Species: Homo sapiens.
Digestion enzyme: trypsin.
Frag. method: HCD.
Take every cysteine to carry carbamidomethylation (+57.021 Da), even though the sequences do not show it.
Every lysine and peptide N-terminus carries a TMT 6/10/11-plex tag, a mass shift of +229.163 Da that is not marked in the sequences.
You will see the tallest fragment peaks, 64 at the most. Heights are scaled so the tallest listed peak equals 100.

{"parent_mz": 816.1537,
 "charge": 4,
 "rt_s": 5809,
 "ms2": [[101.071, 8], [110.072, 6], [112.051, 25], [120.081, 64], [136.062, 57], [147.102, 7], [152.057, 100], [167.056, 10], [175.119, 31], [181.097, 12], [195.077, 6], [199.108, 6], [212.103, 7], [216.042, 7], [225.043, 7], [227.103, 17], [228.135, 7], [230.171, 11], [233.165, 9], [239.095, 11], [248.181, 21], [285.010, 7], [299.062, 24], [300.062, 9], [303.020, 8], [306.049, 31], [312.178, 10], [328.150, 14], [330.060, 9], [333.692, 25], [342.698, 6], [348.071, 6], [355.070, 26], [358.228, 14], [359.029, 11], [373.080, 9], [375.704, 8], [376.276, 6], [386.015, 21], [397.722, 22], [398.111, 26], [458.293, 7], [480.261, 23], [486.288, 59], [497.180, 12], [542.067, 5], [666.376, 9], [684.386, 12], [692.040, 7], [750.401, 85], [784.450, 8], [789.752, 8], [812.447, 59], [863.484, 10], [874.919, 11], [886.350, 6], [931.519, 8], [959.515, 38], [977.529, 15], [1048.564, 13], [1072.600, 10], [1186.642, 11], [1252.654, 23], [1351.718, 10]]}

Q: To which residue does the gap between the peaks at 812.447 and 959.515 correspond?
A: They sit 147.068 apart, and that matches phenylalanine (F) (residue mass 147.068).

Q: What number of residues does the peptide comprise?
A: The peptide has 26 residues.

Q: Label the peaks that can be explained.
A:
| m/z | ion |
|---|---|
| 175.119 | y1 |
| 312.178 | y2 |
| 750.401 | y6 |
| 375.704 | y6^2 |
| 863.484 | y7 |
| 977.529 | y8 |
| 1048.564 | y9 |
| 1252.654 | y11 |
| 1351.718 | y12 |
| 874.919 | y15^2 |
| 358.228 | b1 |
| 486.288 | b2 |
| 684.386 | b4 |
| 812.447 | b5 |
| 959.515 | b6 |
| 1072.600 | b7 |
| 1186.642 | b8 |
| 666.376 | b4-H2O |
| 458.293 | a2 |
| 784.450 | a5 |
| 931.519 | a6 |
| 181.097 | PT-H2O internal |
| 199.108 | PT internal |
| 212.103 | NP internal |
| 227.103 | PE internal |
| 228.135 | IN internal |
| 328.150 | PET internal |
| 398.111 | PGY[+79.9663] internal |
| 497.180 | PGY[+79.9663]V internal |
| 101.071 | Q immonium |
| 110.072 | H immonium |
| 120.081 | F immonium |
| 216.042 | Y(ph) immonium |
| 230.171 | intact tag |

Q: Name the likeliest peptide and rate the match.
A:
1. QQPTQFINPETPGY[+79.9663]VGFANLPNQVHR: 90%